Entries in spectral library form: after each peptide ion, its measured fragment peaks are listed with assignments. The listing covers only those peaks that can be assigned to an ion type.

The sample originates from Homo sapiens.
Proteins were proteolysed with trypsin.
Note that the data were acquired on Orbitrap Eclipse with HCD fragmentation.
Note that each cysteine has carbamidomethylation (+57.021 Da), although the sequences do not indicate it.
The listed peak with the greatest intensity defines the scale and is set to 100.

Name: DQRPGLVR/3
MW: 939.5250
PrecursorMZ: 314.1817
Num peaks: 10
175.119 56 y1
200.599 16 b3++
271.175 27 y5++
274.187 100 y2
349.226 70 y6++
387.270 29 y3
404.742 91 y7-NH3++
413.254 35 y7++
444.293 56 y4
541.342 43 y5
How sure: high

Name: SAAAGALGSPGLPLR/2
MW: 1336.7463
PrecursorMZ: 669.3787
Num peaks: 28
131.081 7 a2
159.076 20 b2
175.119 12 y1
200.103 7 internal AAG
212.104 4 b3-H2O
214.117 31 internal AAA
230.113 30 b3
242.115 5 internal GSP
271.140 7 internal AAAG
283.140 6 b4-H2O
340.160 12 b5-H2O
358.172 8 b5
368.229 7 y3-NH3
385.255 14 y3
401.215 4 a6
429.208 9 b6
524.279 6 b7-H2O
652.410 47 y6
739.440 22 y7
778.453 5 y8-H2O
796.466 100 y8
909.552 52 y9
935.488 6 b12-H2O
980.590 22 y10
1019.598 5 y11-H2O
1037.607 47 y11
1108.640 17 y12
1179.680 5 y13
How sure: high